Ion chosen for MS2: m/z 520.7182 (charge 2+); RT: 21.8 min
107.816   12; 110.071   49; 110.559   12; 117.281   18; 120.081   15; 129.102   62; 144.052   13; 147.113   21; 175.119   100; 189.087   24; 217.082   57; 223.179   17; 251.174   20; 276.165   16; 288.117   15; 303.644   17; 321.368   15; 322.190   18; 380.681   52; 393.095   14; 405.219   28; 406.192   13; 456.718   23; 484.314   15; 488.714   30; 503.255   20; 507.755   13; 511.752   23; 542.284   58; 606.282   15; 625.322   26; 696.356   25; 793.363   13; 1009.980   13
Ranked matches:
#1 TDAM(ox)HM(ox)FR (99%)
PTMs: oxidation on M4 and oxidation on M6 | Molecular formula: C42H65N13O14S2 | Monoisotopic mass: 1039.4215 Da | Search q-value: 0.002 | Protein match: Sodium/mannose cotransporter SLC5A10 (SLC5A10, A0PJK1) | Residues: 247-254 | Taxon: Homo sapiens | Measured neutral mass: 1039.422 Da
Ions assigned: 110.071 (immonium H), 120.081 (immonium F), 175.119 (y1), 189.087 (a2), 217.082 (b2), 288.117 (b3), 303.644 (y4++), 322.190 (y2), 542.284 (y4-CH4SO), 606.282 (y4)

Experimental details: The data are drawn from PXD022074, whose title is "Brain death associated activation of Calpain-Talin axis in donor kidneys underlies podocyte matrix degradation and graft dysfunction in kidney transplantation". The biological material was derived from Homo sapiens. Recorded for this sample: run type: fraction series; material: kidney cortex biopsy, pooled; fraction: gel slice 09. Enzyme used for proteolysis: trypsin. Measured on Q Exactive HF.